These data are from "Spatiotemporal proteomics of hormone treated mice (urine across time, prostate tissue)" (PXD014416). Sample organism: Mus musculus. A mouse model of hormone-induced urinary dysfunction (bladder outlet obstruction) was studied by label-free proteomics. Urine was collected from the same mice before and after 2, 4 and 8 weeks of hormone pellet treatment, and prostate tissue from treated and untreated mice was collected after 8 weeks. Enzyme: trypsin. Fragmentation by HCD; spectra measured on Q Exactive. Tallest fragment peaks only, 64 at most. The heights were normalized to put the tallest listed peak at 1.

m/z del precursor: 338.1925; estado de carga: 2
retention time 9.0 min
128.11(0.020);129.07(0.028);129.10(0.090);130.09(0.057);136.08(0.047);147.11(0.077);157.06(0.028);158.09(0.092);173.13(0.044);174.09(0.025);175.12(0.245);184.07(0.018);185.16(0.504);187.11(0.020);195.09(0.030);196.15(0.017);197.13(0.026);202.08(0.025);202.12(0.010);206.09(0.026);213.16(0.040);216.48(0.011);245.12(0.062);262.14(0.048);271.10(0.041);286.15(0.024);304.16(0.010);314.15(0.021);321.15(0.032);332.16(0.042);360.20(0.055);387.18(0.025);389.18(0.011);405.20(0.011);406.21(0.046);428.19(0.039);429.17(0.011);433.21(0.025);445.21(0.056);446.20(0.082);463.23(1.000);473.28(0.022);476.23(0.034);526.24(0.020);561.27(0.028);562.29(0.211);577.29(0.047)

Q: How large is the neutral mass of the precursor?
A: 674.370 Da, obtained as 2 × (m/z − 1.00728).

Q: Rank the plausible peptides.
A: LVGGSSR
Match probability: 0.98

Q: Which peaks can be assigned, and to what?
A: 175.12 (y1) | 406.21 (y4) | 463.23 (y5) | 562.29 (y6) | 213.16 (b2) | 158.09 (y1-NH3) | 245.12 (y2-NH3) | 332.16 (y3-NH3) | 389.18 (y4-NH3) | 445.21 (y5-H2O) | 446.20 (y5-NH3) | 185.16 (a2) | 184.07 (internal-GGS-H2O) | 202.08 (internal-GGS)

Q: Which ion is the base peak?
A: m/z 463.23, ion y5, the last 5 residues (GGSSR), charge 1+.

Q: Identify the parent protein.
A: Putative DMBT1-like protein (Cdcp3, Q8BZE1), residues 430 to 436.

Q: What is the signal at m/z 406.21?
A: m/z 406.21 corresponds to y4, i.e. the last 4 residues (GSSR), charge 1+.

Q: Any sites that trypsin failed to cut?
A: No missed cleavages.